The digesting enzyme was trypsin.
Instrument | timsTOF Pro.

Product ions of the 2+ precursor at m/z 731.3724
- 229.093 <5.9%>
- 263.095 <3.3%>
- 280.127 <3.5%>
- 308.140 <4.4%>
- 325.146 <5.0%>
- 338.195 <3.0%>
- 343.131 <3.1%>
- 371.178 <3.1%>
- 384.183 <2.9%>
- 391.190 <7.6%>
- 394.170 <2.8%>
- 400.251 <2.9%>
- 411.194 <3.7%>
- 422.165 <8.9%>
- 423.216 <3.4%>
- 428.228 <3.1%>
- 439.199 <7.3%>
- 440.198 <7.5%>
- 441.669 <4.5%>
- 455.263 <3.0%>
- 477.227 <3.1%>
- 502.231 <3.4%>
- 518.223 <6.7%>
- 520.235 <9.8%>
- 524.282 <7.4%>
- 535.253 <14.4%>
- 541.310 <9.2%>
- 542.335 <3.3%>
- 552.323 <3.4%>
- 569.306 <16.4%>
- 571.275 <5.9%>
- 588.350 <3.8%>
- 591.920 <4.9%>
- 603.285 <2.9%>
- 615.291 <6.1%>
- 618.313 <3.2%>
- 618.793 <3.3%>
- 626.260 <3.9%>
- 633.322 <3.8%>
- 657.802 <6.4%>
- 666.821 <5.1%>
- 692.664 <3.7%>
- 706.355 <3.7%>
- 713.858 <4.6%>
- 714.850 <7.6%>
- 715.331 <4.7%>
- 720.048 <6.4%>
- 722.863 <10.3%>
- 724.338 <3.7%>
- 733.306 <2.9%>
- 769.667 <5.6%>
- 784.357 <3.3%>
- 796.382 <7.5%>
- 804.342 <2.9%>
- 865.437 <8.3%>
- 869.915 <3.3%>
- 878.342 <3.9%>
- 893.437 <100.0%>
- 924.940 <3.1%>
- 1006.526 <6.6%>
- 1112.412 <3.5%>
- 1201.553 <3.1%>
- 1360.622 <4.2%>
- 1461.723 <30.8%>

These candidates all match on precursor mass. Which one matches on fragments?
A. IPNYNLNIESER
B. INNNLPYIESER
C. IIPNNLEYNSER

Result: B, INNNLPYIESER.

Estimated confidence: confident, 99%
Annotated peaks: y3 391.190, y4 520.235, y5 633.322, y6 796.382, y7 893.437, y8 1006.526, b5 569.306, y4-18 502.231, b3-17 325.146, b4-17 439.199, a5 541.310, precursor-17(2+) 722.863